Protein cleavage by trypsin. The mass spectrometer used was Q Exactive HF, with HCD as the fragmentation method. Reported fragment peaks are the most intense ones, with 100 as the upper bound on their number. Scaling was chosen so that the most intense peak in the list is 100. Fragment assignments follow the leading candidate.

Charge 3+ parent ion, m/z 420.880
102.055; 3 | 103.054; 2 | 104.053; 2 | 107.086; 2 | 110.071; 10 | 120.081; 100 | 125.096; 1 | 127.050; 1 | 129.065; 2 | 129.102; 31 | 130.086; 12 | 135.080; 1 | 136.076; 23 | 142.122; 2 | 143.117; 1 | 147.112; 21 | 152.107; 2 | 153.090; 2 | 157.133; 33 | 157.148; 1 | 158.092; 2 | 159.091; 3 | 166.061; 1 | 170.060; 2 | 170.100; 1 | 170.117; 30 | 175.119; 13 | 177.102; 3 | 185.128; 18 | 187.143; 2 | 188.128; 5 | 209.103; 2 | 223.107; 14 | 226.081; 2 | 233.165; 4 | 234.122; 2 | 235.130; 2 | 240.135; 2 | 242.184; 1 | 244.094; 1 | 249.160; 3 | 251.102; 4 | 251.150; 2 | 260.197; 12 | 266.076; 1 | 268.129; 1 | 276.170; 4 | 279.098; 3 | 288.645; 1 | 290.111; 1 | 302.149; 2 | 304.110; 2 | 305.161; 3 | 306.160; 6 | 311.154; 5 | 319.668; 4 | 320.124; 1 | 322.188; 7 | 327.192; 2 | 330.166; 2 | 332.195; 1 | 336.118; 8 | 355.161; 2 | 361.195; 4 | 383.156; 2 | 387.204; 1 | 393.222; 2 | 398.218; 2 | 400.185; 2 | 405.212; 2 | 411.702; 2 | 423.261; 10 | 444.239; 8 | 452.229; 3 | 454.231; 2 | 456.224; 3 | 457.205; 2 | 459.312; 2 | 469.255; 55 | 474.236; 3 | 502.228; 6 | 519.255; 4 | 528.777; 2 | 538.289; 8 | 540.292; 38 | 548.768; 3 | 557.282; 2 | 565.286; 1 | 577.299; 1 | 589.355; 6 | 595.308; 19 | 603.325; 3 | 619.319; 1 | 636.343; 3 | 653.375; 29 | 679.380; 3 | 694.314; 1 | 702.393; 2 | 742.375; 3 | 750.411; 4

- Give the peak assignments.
  147.112  y1
260.197  y2
423.261  y3
538.289  y4
595.308  y5
742.375  y6
557.282  y9^2
276.170  b2
405.212  b3
519.255  b4
129.102  y1-H2O
130.086  y1-NH3
242.184  y2-H2O
577.299  y5-H2O
387.204  b3-H2O
502.228  b4-NH3
320.124  int. FGD
336.118  int. GDY
102.055  E immonium
120.081  F immonium
136.076  Y immonium

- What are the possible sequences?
  * FKENFGDYLK, 99%